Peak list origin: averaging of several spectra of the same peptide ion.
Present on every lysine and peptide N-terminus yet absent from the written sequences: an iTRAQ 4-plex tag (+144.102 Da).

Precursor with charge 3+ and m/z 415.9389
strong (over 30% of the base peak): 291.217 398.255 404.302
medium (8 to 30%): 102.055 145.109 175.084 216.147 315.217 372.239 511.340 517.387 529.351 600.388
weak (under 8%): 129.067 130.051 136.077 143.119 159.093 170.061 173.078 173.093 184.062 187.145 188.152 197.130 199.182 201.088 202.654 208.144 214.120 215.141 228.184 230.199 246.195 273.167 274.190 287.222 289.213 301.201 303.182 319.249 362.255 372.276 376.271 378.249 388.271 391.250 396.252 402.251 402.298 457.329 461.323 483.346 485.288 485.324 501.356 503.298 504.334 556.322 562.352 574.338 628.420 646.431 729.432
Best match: AVTLAEIIK
Probability correct: 0.99
PTMs: only the fixed ones
Molecular formula: C52[13C]6H104N12[15N]2O15
From protein: DNA/RNA-binding protein ALBA1 (ALBA1, Q8IAX8)
Position in protein: 52-60
Taxon: Plasmodium falciparum
Order not shown by the fragments: T3-L4
Peak identities: y1 +K 291.22, y2 +I 404.30, y2++ 202.65, y3 +I 517.39, y4 +E 646.43, b1 +A 216.15, b2 +V 315.22, b4 +TL 529.35, b5 +A 600.39, b6 +E 729.43, y1-NH3 274.19, y4-H2O 628.42, b3-H2O 398.26, b4-H2O 511.34, a1 188.15, a2 287.22, a3 388.27, a4 501.36, internal AE-CO 173.09, internal TL-CO 187.15, internal TL-H2O 197.13, internal AE 201.09, internal TL 215.14, imm(E) 102.06, whole tag 145.11

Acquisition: Sample species: Plasmodium falciparum. Fragmented using HCD.